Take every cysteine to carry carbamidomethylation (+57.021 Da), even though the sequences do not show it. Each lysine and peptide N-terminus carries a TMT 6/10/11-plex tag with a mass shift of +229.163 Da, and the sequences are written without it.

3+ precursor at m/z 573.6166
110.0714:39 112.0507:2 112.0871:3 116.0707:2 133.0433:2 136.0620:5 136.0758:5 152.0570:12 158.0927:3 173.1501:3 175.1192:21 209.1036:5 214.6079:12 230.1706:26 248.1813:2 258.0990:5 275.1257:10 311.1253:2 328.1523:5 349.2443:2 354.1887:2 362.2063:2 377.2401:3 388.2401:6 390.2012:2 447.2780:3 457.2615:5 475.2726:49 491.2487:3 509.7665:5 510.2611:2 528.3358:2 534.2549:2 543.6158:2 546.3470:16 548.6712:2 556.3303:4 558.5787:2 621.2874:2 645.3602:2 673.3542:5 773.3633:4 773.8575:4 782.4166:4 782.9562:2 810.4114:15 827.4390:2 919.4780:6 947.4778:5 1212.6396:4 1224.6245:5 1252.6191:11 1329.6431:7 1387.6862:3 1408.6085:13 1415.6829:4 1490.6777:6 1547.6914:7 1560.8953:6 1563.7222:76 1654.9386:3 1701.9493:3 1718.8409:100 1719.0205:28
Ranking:
1) CGSSCNKYER: leaning, 80%
Fragment matches: 112.09: imm. R-NH3 | 133.04: imm. C(cam) | 136.08: imm. Y | 158.09: y1-NH3 | 175.12: y1 | 230.17: whole tag | 362.21: a1 | 390.20: b1 | 534.25: b3 | 621.29: b4 | 1224.62: a7 | 1252.62: b7 | 1329.64: y9 | 1387.69: a8 | 1415.68: b8 | 1718.84: precursor

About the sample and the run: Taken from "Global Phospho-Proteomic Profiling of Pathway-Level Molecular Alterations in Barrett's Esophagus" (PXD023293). Sample origin: Homo sapiens. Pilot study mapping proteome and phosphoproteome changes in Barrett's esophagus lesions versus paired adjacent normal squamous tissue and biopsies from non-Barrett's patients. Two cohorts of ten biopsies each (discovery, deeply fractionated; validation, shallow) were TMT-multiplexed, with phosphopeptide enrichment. Recorded for this sample: material: esophageal biopsy; multiplexed: Barrett's esophagus, paired adjacent normal and non-Barrett's control biopsies. Cleaved with trypsin. Data were collected on Q Exactive HF-X. Fragments with a clear isotope pattern were recalculated as singly charged ions.